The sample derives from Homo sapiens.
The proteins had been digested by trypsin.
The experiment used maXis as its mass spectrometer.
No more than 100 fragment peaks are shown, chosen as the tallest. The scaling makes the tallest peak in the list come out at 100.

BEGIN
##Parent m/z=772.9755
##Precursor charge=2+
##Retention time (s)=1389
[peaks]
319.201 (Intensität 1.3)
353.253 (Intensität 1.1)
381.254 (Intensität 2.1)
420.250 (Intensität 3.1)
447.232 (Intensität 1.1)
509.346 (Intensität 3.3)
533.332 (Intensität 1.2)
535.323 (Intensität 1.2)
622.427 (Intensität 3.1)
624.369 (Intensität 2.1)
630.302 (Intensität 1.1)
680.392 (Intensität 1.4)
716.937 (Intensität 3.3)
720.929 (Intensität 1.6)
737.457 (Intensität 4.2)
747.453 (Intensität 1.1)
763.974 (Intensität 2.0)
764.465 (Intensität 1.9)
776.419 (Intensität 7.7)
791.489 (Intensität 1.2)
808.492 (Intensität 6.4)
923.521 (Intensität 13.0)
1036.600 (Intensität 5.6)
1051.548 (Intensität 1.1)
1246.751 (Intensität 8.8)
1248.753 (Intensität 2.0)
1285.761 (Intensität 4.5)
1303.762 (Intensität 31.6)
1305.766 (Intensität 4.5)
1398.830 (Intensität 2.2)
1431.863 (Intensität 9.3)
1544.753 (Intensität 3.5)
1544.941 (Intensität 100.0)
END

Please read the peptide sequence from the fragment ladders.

The precursor at m/z 772.9755, charge 2+, has a neutral mass of 1543.936 Da.

y-ion ladder, read starting at the C-terminus, from H2O plus a proton (19.018):
y ion 319.201: +300.183 = a gap (residues unknown)
y ion 420.250: +101.049 = T
y ion 533.332: +113.082 = L/I
y ion 680.392: +147.060 = F
y ion 808.492: +128.100 = K
y ion 923.521: +115.029 = tentatively D
y ion 1036.600: +113.079 = L/I
y ion 1246.751: +210.151 = a gap that fits L/I + P (order open)
y ion 1303.762: +57.011 = G
y ion 1431.863: +128.101 = K
Step from the last y ion to MH+: 113.08 = L/I

b ions: N-terminus first, starting mass one proton (1.007):
b ion 509.346: +508.339 = a gap (residues unknown)
b ion 622.427: +113.081 = L/I
b ion 737.457: +115.030 = tentatively D
b ion 1398.830: +661.373 = a gap (residues unknown)
MH+ minus water minus the last b ion: 128.10 = K

Given the precursor mass, the b ion at 1398.830 and the y ion at 319.201 break bonds that are 172.08 apart: a gap that fits A + T (order open)

So far the sequence reads LKG(210.151 Da)L(115.030 Da)KFLT(172.08 Da)K, with masses in place of the unread parts. L is written for L/I.

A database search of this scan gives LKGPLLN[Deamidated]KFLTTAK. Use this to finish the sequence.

PL weighs 210.137, for the gap of 210.151.
N[Deamidated] weighs 115.027, for the gap of 115.030.
TA weighs 172.085, for the gap of 172.08.
Whole peptide: calculated 1543.934 Da, measured 1543.936.

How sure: 99%
Assignments: [(1544.941, "parent"), (1303.762, "y12"), (923.521, "y8"), (1431.863, "y13"), (1246.751, "y11"), (808.492, "y7"), (1036.600, "y9"), (1285.761, "y12-H2O"), (737.457, "b7"), (509.346, "b5"), (622.427, "b6"), (420.250, "y4"), (1398.830, "b13"), (763.974, "parent-H2O^2"), (764.465, "parent-NH3^2"), (680.392, "y6"), (319.201, "y3"), (533.332, "y5")]